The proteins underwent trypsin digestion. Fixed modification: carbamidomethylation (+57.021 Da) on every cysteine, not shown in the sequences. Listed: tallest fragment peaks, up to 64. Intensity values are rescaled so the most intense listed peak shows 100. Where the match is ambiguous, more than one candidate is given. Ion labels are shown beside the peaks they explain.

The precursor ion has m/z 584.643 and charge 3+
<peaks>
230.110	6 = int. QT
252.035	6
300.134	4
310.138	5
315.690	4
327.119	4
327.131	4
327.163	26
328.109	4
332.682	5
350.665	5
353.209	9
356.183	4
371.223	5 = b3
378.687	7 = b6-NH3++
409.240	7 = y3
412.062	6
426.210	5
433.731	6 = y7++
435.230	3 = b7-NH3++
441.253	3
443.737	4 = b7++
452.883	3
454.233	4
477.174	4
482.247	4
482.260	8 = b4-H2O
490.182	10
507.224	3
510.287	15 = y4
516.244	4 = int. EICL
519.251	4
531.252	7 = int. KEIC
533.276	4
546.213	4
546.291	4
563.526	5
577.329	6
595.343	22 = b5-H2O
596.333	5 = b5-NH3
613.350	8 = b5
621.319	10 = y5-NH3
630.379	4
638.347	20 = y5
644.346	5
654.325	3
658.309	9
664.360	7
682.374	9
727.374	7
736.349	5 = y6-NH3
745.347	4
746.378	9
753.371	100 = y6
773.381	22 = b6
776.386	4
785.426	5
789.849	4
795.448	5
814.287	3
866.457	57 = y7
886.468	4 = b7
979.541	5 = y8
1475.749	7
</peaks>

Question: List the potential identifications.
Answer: ELKEICLLDQTYVK, 0.99

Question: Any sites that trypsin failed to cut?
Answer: 1 left uncut: after K3.